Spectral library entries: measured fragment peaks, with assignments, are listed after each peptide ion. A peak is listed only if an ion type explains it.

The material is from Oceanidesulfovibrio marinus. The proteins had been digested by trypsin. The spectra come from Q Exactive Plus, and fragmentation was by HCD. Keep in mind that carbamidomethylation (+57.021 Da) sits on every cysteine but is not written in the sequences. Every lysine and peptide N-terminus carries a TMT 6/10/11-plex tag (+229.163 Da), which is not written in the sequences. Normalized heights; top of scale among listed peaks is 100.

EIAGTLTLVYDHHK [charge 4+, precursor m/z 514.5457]
110.071  64 "H immonium";
136.075  17 "Y immonium";
159.076  15 "int(GT)";
187.144  57 "int(TL-28)";
197.128  11 "int(TL-18)";
215.139  44 "int(TL)";
230.170  75 "intact tag";
257.171  41 "y2^2";
314.206  9 "int(TLV)";
325.700  95 "y3^2";
359.212  32 "b1";
376.275  100 "y1";
383.213  24 "y4^2";
444.301  13 "a2";
455.740  21 "y5-18^2";
464.745  64 "y5^2";
472.296  49 "b2";
505.274  18 "y6-18^2";
543.333  43 "b3";
561.816  12 "y7-18^2";
570.821  72 "y7^2";
600.356  62 "b4";
612.338  14 "y8-18^2";
621.345  100 "y8^2";
650.393  22 "y3";
673.406  17 "a5";
677.886  10 "y9^2";
683.392  47 "b5-18";
701.401  87 "b5";
765.423  11 "y4";
814.485  17 "b6";
897.522  17 "b7-18";
928.483  12 "y5"
ID confidence: near certain

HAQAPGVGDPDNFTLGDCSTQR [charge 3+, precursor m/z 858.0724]
110.071  10 "H immonium";
175.119  38 "y1";
230.170  48 "intact tag";
283.666  11 "b3^2";
319.184  17 "b4^2";
327.129  28 "int(PDN)";
367.228  17 "b1";
396.221  28 "b6^2";
426.197  39 "int(PGVGD)";
438.265  19 "b2";
531.781  20 "b9^2";
566.324  40 "b3";
637.361  100 "b4";
651.286  28 "y5";
694.839  15 "b12^2";
766.312  13 "y6";
768.378  12 "b13^2";
791.435  12 "b6";
810.392  10 "b14-17^2";
823.335  80 "y7";
890.504  31 "b7";
936.420  39 "y8";
1037.465  45 "y9";
1062.551  59 "b9";
1184.535  12 "y10";
1510.652  15 "y13"
ID confidence: near certain

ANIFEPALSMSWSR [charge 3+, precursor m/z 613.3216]
102.055  19 "E immonium";
120.081  100 "F immonium";
141.102  36 "int(PA-28)";
159.091  10 "W immonium";
169.097  54 "int(PA)";
175.119  12 "y1";
201.123  8 "int(LS)";
230.170  14 "intact tag";
262.151  6 "y2";
277.118  9 "int(FE)";
282.181  9 "int(PAL)";
301.207  5 "b1";
415.249  30 "b2";
448.230  8 "y3";
500.339  19 "a3";
517.758  9 "y9^2";
528.334  83 "b3";
535.261  21 "y4";
647.407  6 "a4";
666.303  16 "y5";
675.402  40 "b4";
753.334  51 "y6";
776.450  10 "a5";
804.445  65 "b5";
866.418  29 "y7";
937.456  15 "y8";
972.533  13 "b7";
1034.508  33 "y9"
ID confidence: near certain

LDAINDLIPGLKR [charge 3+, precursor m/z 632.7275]
175.119  27 "y1";
230.170  66 "intact tag";
343.254  11 "b1";
391.758  16 "y5-17^2";
400.271  57 "y5^2";
458.281  26 "b2";
513.355  100 "y7^2";
529.318  16 "b3";
627.053  9 "precursor-17^3";
642.402  20 "b4";
719.951  19 "y11^2";
777.466  11 "y12^2";
782.510  23 "y5-17";
799.536  56 "y5";
984.557  25 "b7";
1097.641  11 "b8"
ID confidence: near certain

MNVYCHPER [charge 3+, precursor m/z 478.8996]
110.071  100 "H immonium";
133.043  24 "C(cam) immonium";
136.076  84 "Y immonium";
158.092  9 "y1-17";
175.119  52 "y1";
230.170  33 "intact tag";
269.639  11 "y4^2";
349.654  6 "y5^2";
361.209  7 "b1";
384.186  9 "y3-17";
401.214  73 "y3";
475.253  35 "b2";
538.273  24 "y4";
546.326  15 "a3";
574.321  53 "b3";
698.303  26 "y5";
737.384  24 "b4";
897.414  12 "b5"
ID confidence: near certain